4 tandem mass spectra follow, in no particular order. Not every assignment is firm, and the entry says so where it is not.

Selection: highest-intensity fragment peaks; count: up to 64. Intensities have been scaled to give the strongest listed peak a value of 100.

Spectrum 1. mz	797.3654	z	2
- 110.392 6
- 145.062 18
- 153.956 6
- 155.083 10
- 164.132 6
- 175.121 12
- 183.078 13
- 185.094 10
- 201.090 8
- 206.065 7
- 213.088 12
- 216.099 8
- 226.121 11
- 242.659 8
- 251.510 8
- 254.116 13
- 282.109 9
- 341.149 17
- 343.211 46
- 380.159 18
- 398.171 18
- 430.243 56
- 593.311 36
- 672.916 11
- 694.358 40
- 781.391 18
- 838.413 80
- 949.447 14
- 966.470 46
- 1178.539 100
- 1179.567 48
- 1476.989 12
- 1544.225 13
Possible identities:
  EAAGSPDQGSTYSPAR (near certain, 99%)
Matched intensity: 77%
Protein's organism: Homo sapiens
Peak assignments:
- 110.392 6 <?>
- 145.062 18 <int GS>
- 153.956 6 <?>
- 155.083 10 <?>
- 164.132 6 <?>
- 175.121 12 <y1>
- 183.078 13 <b2-18>
- 185.094 10 <int SP>
- 201.090 8 <b2>
- 206.065 7 <?>
- 213.088 12 <int PD>
- 216.099 8 <int AGS>
- 226.121 11 <?>
- 242.659 8 <?>
- 251.510 8 <?>
- 254.116 13 <b3-18>
- 282.109 9 <?>
- 341.149 17 <int PDQ>
- 343.211 46 <y3>
- 380.159 18 <?>
- 398.171 18 <b5-18>
- 430.243 56 <y4>
- 593.311 36 <y5>
- 672.916 11 <?>
- 694.358 40 <y6>
- 781.391 18 <y7>
- 838.413 80 <y8>
- 949.447 14 <y9-17>
- 966.470 46 <y9>
- 1178.539 100 <y11>
- 1179.567 48 <?>
- 1476.989 12 <?>
- 1544.225 13 <?>

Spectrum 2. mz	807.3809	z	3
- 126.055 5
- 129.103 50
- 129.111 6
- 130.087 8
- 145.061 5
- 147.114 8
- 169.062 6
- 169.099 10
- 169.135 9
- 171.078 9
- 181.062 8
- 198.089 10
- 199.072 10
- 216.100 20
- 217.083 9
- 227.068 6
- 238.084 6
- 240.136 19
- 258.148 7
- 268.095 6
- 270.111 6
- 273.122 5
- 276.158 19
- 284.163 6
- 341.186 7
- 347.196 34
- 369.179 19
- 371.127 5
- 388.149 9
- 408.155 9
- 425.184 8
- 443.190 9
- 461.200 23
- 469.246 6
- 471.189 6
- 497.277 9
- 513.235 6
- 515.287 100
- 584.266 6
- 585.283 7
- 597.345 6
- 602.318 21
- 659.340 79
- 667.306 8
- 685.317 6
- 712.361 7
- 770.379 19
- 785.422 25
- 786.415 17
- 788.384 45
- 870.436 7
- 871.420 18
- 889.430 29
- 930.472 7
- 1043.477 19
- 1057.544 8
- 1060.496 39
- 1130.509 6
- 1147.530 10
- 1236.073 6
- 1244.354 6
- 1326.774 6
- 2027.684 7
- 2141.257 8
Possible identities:
  SSQSAKPVSGQDTSGNTEGSPAAEK (likely, 80%)
  SQSSAKPVSGQDTSGNTEGSPAAEK (long shot, 20%)
Peak assignments for the leading candidate:
- 126.055 5 <?>
- 129.103 50 <y1-18>
- 129.111 6 <?>
- 130.087 8 <y1-17>
- 145.061 5 <int SG>
- 147.114 8 <y1>
- 169.062 6 <?>
- 169.099 10 <int PA>
- 169.135 9 <?>
- 171.078 9 <?>
- 181.062 8 <?>
- 198.089 10 <int SQ-18>
- 199.072 10 <int DT-18>
- 216.100 20 <int SQ>
- 217.083 9 <int DT>
- 227.068 6 <?>
- 238.084 6 <?>
- 240.136 19 <int PAA>
- 258.148 7 <y5^2>
- 268.095 6 <?>
- 270.111 6 <?>
- 273.122 5 <int SGQ>
- 276.158 19 <y2>
- 284.163 6 <int PVS>
- 341.186 7 <int PVSG>
- 347.196 34 <y3>
- 369.179 19 <int PAAE>
- 371.127 5 <?>
- 388.149 9 <int SGQD>
- 408.155 9 <?>
- 425.184 8 <?>
- 443.190 9 <b5-18>
- 461.200 23 <b5>
- 469.246 6 <int PVSGQ>
- 471.189 6 <?>
- 497.277 9 <y5-18>
- 513.235 6 <?>
- 515.287 100 <y5>
- 584.266 6 <?>
- 585.283 7 <?>
- 597.345 6 <?>
- 602.318 21 <y6>
- 659.340 79 <y7>
- 667.306 8 <?>
- 685.317 6 <?>
- 712.361 7 <?>
- 770.379 19 <y8-18>
- 785.422 25 <b8>
- 786.415 17 <?>
- 788.384 45 <y8>
- 870.436 7 <?>
- 871.420 18 <y9-18>
- 889.430 29 <y9>
- 930.472 7 <?>
- 1043.477 19 <y11-17>
- 1057.544 8 <b11>
- 1060.496 39 <y11>
- 1130.509 6 <y12-17>
- 1147.530 10 <y12>
- 1236.073 6 <?>
- 1244.354 6 <?>
- 1326.774 6 <?>
- 2027.684 7 <?>
- 2141.257 8 <?>

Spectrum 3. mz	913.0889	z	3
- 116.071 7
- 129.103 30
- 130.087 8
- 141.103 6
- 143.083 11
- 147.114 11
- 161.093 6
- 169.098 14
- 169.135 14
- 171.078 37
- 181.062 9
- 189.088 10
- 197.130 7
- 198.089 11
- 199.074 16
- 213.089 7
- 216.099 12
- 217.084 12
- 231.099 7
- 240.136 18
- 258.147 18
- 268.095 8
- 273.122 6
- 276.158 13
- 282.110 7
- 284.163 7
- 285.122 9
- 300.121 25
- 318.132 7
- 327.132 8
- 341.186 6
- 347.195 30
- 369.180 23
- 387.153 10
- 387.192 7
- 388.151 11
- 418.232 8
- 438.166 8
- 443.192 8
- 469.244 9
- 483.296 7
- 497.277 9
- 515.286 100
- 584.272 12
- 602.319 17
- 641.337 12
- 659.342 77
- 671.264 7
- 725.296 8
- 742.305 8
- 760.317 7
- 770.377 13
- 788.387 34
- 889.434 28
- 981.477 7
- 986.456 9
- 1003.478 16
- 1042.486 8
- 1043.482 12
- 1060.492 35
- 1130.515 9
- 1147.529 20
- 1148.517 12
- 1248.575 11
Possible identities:
  STESSQSAKPVSGQDTSGNTEGSPAAEK (near certain, 99%)
Matched intensity: 86%
Protein's organism: Homo sapiens
Peak assignments:
- 116.071 7 <?>
- 129.103 30 <y1-18>
- 130.087 8 <y1-17>
- 141.103 6 <int PA-28>
- 143.083 11 <int AA>
- 147.114 11 <y1>
- 161.093 6 <a2>
- 169.098 14 <int PA>
- 169.135 14 <int PV-28>
- 171.078 37 <b2-18>
- 181.062 9 <?>
- 189.088 10 <b2>
- 197.130 7 <int PV>
- 198.089 11 <int SQ-18>
- 199.074 16 <int ES-18>
- 213.089 7 <int TE-18>
- 216.099 12 <int SQ>
- 217.084 12 <int ES>
- 231.099 7 <int TE>
- 240.136 18 <int PAA>
- 258.147 18 <y5^2>
- 268.095 8 <?>
- 273.122 6 <int SGQ>
- 276.158 13 <y2>
- 282.110 7 <?>
- 284.163 7 <int PVS>
- 285.122 9 <?>
- 300.121 25 <b3-18>
- 318.132 7 <b3>
- 327.132 8 <?>
- 341.186 6 <int PVSG>
- 347.195 30 <y3>
- 369.180 23 <int PAAE>
- 387.153 10 <b4-18>
- 387.192 7 <?>
- 388.151 11 <int SGQD>
- 418.232 8 <y4>
- 438.166 8 <?>
- 443.192 8 <?>
- 469.244 9 <int PVSGQ>
- 483.296 7 <?>
- 497.277 9 <y5-18>
- 515.286 100 <y5>
- 584.272 12 <int PVSGQD>
- 602.319 17 <y6>
- 641.337 12 <y7-18>
- 659.342 77 <y7>
- 671.264 7 <?>
- 725.296 8 <?>
- 742.305 8 <?>
- 760.317 7 <b8-18>
- 770.377 13 <y8-18>
- 788.387 34 <y8>
- 889.434 28 <y9>
- 981.477 7 <?>
- 986.456 9 <b10-17>
- 1003.478 16 <b10>
- 1042.486 8 <y11-18>
- 1043.482 12 <?>
- 1060.492 35 <y11>
- 1130.515 9 <y12-17>
- 1147.529 20 <y12>
- 1148.517 12 <?>
- 1248.575 11 <y13>

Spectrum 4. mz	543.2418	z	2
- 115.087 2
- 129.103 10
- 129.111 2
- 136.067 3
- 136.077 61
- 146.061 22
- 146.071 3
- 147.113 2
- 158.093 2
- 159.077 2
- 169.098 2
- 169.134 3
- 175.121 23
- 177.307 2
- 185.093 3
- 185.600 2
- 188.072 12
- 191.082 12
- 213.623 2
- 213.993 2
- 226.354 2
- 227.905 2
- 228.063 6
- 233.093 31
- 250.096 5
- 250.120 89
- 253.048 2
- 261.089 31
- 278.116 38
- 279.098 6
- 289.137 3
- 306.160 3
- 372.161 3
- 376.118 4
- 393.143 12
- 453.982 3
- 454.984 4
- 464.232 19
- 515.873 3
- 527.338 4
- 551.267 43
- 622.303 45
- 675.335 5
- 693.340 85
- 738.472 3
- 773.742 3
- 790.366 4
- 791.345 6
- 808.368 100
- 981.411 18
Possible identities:
  NYDAASGTMR (near certain, 99%)
Matched intensity: 76%
Protein's organism: Homo sapiens
Peak assignments:
- 115.087 2 <?>
- 129.103 10 <?>
- 129.111 2 <?>
- 136.067 3 <?>
- 136.077 61 <immonium Y>
- 146.061 22 <?>
- 146.071 3 <?>
- 147.113 2 <?>
- 158.093 2 <y1-17>
- 159.077 2 <int AS>
- 169.098 2 <?>
- 169.134 3 <?>
- 175.121 23 <y1>
- 177.307 2 <?>
- 185.093 3 <?>
- 185.600 2 <?>
- 188.072 12 <?>
- 191.082 12 <?>
- 213.623 2 <?>
- 213.993 2 <?>
- 226.354 2 <?>
- 227.905 2 <?>
- 228.063 6 <?>
- 233.093 31 <?>
- 250.096 5 <?>
- 250.120 89 <a2>
- 253.048 2 <?>
- 261.089 31 <b2-17>
- 278.116 38 <b2>
- 279.098 6 <int YD>
- 289.137 3 <y2-17>
- 306.160 3 <y2>
- 372.161 3 <?>
- 376.118 4 <b3-17>
- 393.143 12 <b3>
- 453.982 3 <?>
- 454.984 4 <?>
- 464.232 19 <y4>
- 515.873 3 <?>
- 527.338 4 <?>
- 551.267 43 <y5>
- 622.303 45 <y6>
- 675.335 5 <y7-18>
- 693.340 85 <y7>
- 738.472 3 <?>
- 773.742 3 <?>
- 790.366 4 <?>
- 791.345 6 <y8-17>
- 808.368 100 <y8>
- 981.411 18 <?>

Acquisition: The sample material stems from Homo sapiens. Spectra were acquired by HCD fragmentation.